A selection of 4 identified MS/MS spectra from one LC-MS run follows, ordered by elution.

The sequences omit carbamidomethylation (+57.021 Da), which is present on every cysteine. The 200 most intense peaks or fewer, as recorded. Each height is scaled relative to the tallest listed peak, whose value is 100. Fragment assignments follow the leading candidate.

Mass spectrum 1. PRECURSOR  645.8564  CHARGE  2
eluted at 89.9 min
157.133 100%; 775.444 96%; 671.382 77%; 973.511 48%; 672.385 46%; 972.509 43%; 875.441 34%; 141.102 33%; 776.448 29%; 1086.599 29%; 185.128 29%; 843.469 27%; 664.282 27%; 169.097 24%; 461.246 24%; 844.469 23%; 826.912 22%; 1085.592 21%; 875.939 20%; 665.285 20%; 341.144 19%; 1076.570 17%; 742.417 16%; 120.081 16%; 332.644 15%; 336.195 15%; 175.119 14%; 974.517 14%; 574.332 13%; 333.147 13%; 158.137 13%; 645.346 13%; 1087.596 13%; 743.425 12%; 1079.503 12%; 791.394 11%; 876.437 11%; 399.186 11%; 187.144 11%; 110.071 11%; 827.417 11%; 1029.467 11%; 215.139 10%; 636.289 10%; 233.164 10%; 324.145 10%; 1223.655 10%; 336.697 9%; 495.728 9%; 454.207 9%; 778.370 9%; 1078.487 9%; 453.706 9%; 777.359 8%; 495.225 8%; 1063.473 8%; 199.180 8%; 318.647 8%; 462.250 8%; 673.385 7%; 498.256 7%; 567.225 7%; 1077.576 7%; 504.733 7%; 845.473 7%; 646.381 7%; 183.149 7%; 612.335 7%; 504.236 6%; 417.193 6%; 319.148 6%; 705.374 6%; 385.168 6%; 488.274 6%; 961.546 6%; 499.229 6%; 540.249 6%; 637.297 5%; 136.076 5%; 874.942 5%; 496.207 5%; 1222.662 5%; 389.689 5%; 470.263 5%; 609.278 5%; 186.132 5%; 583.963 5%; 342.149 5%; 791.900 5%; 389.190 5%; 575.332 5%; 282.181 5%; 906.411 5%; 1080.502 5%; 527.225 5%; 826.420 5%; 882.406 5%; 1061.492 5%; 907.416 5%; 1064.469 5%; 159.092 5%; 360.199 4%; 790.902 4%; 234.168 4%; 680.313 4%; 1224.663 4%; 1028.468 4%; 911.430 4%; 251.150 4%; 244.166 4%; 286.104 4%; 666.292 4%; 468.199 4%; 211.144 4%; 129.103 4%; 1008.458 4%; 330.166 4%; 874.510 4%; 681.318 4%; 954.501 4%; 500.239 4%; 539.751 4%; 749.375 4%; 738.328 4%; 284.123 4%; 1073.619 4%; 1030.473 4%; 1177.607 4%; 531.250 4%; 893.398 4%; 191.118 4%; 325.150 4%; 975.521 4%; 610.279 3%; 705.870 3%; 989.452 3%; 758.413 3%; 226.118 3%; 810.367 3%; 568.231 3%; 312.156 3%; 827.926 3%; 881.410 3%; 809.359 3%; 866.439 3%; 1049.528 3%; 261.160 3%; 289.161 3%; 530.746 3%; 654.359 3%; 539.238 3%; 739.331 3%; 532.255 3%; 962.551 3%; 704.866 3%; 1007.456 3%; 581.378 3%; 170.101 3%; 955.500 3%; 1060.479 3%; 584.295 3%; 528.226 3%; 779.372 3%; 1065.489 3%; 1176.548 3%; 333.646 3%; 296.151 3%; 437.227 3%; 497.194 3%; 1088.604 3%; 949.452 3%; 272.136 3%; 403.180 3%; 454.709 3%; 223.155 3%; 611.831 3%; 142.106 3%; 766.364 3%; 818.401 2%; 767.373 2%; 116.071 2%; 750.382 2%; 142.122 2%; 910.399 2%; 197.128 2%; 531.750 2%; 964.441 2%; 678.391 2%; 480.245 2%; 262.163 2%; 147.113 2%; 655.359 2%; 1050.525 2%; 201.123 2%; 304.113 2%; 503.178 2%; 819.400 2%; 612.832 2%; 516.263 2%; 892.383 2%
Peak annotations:
- 175.12: y1
- 289.16: y2
- 678.39: y5
- 775.44: y6
- 874.51: y7
- 961.55: y8
- 1076.57: y9
- 1177.61: y10
- 215.14: b2
- 330.17: b3
- 417.19: b4
- 516.26: b5
- 272.14: y2-NH3
- 758.41: y6-NH3
- 197.13: b2-H2O
- 312.16: b3-H2O
- 399.19: b4-H2O
- 498.26: b5-H2O
- 187.14: a2
- 488.27: a5
- 136.08: Y immonium
- 776.45: y6 M+1
- 962.55: y8 M+1
- 1077.58: y9 M+1
Call: LTDSVPYLLNR
Confidence: almost certain
Explained intensity: 15%
Another precursor seems to contribute: ALPAGDWHIETAPLTANR (3+, m/z 645.00): b2 185.13, b3 282.18, y3 360.20, y4 461.25, y5 574.33, y6 671.38, y7 742.42, y8 843.47, y9 972.51, y10 1085.59

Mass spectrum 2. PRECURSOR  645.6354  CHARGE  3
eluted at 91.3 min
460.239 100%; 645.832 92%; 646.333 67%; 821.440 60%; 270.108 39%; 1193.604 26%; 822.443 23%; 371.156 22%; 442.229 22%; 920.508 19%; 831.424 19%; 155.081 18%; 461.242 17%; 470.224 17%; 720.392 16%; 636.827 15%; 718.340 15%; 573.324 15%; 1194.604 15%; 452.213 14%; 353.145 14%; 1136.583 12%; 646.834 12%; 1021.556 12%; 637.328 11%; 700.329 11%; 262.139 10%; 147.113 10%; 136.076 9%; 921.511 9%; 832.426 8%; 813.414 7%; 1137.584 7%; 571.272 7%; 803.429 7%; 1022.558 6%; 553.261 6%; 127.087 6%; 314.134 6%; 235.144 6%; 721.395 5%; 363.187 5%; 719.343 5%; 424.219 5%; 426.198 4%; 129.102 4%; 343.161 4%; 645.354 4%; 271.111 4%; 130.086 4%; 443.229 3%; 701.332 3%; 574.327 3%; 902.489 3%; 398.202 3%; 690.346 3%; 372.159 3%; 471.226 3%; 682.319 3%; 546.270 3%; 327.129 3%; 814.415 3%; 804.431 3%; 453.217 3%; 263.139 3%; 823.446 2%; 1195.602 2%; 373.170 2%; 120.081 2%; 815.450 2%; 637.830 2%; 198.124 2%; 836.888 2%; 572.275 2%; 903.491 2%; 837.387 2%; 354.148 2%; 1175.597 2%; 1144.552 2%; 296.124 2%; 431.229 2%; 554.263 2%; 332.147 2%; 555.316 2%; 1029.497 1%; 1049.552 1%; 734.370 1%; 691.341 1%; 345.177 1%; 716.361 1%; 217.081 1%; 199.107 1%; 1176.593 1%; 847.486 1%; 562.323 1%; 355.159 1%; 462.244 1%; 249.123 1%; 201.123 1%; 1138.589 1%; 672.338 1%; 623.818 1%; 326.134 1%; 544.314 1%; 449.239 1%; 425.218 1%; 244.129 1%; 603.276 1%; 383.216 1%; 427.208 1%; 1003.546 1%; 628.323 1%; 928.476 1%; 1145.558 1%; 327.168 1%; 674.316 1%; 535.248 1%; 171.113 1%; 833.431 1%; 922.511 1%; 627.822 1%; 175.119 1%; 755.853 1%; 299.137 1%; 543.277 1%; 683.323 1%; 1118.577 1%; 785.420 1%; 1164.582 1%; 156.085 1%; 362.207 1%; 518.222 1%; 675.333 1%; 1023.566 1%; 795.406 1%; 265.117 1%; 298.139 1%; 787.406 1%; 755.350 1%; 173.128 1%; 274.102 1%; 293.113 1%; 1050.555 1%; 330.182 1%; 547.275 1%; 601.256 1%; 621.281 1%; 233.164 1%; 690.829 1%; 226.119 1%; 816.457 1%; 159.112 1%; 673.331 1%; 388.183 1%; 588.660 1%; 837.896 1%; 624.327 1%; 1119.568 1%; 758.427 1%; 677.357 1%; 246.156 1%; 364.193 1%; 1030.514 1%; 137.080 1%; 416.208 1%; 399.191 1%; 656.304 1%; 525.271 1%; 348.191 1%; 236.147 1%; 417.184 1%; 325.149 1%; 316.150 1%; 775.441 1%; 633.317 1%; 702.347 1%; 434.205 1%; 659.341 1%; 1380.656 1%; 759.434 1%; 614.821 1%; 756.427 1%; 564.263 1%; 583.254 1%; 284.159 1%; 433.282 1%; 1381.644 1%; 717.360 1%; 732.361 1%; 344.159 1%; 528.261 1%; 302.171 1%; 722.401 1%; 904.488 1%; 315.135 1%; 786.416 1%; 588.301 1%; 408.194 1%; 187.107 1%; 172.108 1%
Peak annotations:
- 175.12: y1
- 246.16: y2
- 383.22: y3
- 546.27: y4
- 758.43: y6
- 815.45: y7
- 902.49: y8
- 1049.55: y9
- 525.27: y9 2+
- 1164.58: y10
- 633.32: y11 2+
- 1380.66: y12
- 690.83: y12 2+
- 755.35: y13 2+
- 836.89: y14 2+
- 426.20: b3
- 628.32: y5-NH3
- 682.32: y12-NH3 2+
- 408.19: b3-H2O
- 235.14: a2
- 398.20: a3
- 120.08: F immonium
- 136.08: Y immonium
- 137.08: Y immonium M+1
- 236.15: a2 M+1
- 547.28: y4 M+1
- 755.85: y13 2+ M+1
- 759.43: y6 M+1
- 816.46: y7 M+1
- 837.39: y14 2+ M+1
- 837.90: y14 2+ M+2
- 903.49: y8 M+1
- 904.49: y8 M+2
- 1050.56: y9 M+1
Call: VYYEDTDFSGLVYHAR
Confidence: highly likely
Explained intensity: 6%

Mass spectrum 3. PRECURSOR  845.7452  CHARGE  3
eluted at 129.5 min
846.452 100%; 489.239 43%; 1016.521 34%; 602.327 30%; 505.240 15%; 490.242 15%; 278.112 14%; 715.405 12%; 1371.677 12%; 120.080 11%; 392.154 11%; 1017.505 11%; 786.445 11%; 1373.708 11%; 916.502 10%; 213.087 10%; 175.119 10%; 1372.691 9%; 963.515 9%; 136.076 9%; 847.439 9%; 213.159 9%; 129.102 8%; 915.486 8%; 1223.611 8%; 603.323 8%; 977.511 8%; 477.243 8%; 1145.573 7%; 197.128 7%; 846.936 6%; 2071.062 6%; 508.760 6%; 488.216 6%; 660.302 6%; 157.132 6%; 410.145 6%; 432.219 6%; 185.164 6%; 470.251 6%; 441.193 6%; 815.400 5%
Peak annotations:
- 175.12: y1
- 432.22: y4
- 489.24: y5
- 602.33: y6
- 715.41: y7
- 786.45: y8
- 915.49: y9
- 1371.68: y13
- 278.11: b2
- 392.15: b3
- 505.24: b4
- 488.22: b4-NH3
- 477.24: a4
- 213.09: int(PD)
- 120.08: F immonium
- 136.08: Y immonium
- 490.24: y5 M+1
- 1372.69: y13 M+1
Call: YNNLPGFADATPDMIEAILGEAGR
Confidence: highly likely
Explained intensity: 45%

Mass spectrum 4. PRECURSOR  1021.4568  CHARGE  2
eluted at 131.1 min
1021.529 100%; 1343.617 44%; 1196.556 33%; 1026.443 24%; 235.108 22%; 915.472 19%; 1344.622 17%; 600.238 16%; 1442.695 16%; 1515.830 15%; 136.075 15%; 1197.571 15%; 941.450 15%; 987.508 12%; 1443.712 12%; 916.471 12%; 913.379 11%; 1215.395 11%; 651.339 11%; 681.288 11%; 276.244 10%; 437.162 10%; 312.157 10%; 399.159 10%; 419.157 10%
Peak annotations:
- 399.16: y4
- 913.38: y9
- 1026.44: y10
- 1196.56: y12
- 1343.62: y13
- 1442.70: y14
- 235.11: b2
- 437.16: b4
- 600.24: b5
- 419.16: b4-H2O
- 681.29: b6-H2O
- 136.08: Y immonium
- 1344.62: y13 M+1
Call: SFSDYVFGLLNEAAEDAGH
Confidence: highly likely
Explained intensity: 50%

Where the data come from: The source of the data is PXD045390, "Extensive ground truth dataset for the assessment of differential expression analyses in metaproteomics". FASP (pure cultures, matrix 1) or S-Trap (matrices 2, 3) lysis and tryptic digestion, C18 desalting; peptides mixed at defined ratios; 1 µg on 75 cm C18 nanoLC, 140 min gradient, Orbitrap Exploris 480 DDA top15. The digestion used trypsin. How were the spectra acquired? On Orbitrap Exploris 480, using HCD.